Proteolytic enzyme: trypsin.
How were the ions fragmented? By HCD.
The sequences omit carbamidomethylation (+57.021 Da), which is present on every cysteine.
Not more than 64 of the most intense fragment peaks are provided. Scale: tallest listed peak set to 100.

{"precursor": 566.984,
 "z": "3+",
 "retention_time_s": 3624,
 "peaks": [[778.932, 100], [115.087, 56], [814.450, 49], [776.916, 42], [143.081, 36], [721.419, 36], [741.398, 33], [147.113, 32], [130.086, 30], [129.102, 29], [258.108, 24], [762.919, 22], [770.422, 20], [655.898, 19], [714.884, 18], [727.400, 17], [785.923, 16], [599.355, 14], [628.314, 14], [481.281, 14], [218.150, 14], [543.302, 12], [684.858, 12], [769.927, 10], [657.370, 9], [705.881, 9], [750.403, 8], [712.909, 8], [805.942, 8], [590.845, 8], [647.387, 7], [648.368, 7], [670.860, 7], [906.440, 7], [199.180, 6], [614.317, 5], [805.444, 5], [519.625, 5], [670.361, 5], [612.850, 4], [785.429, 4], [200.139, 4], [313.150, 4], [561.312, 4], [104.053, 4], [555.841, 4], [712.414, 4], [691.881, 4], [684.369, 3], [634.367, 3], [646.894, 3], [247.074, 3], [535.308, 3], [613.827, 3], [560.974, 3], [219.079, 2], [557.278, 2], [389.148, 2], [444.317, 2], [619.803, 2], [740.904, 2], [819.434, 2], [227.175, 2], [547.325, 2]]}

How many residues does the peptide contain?
It contains 16 residues.

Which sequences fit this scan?
* AADMLSGPRRAEILAK: high

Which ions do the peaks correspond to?
778.932 y14 2+
115.087 a2
814.450 y15 2+
776.916 b15 2+
143.081 b2
721.419 y13 2+
741.398 b14 2+
147.113 y1
130.086 y1-NH3
129.102 y1-H2O
258.108 b3
770.422 y14-NH3 2+
655.898 y12 2+
599.355 y11 2+
628.314 b12 2+
481.281 y13 3+
218.150 y2
543.302 y15 3+
684.858 b13 2+
769.927 y14-H2O 2+
712.909 y13-NH3 2+
805.942 y15-NH3 2+
590.845 y11-NH3 2+
647.387 y12-NH3 2+
199.180 int(IL-CO)
805.444 y15-H2O 2+
519.625 y14 3+
200.139 y2-H2O
561.312 p-H2O 3+ iso1
104.053 Imm-M
555.841 y10 2+
712.414 y13-H2O 2+
646.894 y12-H2O 2+
247.074 int(DM)
560.974 p-H2O 3+
219.079 int(DM-CO)
389.148 b4
444.317 y4
619.803 b12-NH3 2+
227.175 int(IL)
547.325 y10-NH3 2+